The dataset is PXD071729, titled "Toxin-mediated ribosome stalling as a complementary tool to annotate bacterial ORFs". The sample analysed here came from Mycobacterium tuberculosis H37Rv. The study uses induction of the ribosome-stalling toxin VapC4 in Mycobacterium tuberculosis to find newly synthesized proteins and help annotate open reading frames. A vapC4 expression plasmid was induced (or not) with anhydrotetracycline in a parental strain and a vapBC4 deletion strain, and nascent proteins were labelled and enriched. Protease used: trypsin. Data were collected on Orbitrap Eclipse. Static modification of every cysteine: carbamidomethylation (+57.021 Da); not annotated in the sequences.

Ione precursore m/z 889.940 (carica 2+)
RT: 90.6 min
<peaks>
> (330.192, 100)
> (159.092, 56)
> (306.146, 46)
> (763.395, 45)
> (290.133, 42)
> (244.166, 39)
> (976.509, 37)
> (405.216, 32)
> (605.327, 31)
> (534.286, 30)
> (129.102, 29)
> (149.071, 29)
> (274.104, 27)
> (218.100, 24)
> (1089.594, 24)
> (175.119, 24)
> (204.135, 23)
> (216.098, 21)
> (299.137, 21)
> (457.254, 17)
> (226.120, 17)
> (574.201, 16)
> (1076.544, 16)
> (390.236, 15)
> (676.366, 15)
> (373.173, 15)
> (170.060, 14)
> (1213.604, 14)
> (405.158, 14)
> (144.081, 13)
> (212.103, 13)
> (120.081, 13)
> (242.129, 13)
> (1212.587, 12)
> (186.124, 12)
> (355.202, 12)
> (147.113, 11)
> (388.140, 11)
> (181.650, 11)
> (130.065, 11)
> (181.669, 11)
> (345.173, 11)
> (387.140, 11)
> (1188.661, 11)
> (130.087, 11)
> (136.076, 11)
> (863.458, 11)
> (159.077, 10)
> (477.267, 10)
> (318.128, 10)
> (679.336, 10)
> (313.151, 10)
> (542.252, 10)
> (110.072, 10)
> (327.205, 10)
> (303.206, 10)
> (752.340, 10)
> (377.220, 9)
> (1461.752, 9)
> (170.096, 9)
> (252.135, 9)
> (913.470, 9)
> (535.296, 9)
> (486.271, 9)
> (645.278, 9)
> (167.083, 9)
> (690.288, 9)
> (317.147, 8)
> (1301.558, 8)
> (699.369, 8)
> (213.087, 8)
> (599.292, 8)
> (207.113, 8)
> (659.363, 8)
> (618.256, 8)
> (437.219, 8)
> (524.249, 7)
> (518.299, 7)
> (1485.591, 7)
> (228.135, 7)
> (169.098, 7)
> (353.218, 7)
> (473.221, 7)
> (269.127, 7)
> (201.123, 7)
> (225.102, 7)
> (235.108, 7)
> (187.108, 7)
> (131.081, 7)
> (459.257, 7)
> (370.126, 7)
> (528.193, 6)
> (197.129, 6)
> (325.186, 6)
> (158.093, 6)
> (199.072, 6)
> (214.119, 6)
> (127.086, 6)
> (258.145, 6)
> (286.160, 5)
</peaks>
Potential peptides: {"WMSADVINVSAAGSSVGK": "confident, 99%"}
Elemental formula: C76H123N21O26S
Calculated mass: 1777.8669 Da
Explained intensity: 37%
Bonds covered: 14 of 17
Protein's organism: Mycobacterium tuberculosis
Measured neutral mass: 1777.865 Da
Order not fixed by the main ion series: W1-M2, A4-D5, N8-V9
Fragment matches:
- y1-H2O, 129.102
- y1-NH3, 130.087
- y1, 147.113
- imm W, 159.092
- y2-H2O, 186.124
- y2-NH3, 187.108
- y2, 204.135
- AGS internal, 216.098
- VSA internal, 258.145
- SAD internal, 274.104
- a2, 290.133
- y3, 303.206
- b2, 318.128
- VIN internal, 327.205
- SADV internal, 373.173
- y4, 390.236
- b3, 405.158
- y5-H2O, 459.257
- y5, 477.267
- y6, 534.286
- y7, 605.327
- y8, 676.366
- b6, 690.288
- y9, 763.395
- y11, 976.509
- y12, 1089.594
- y13, 1188.661
- y16, 1461.752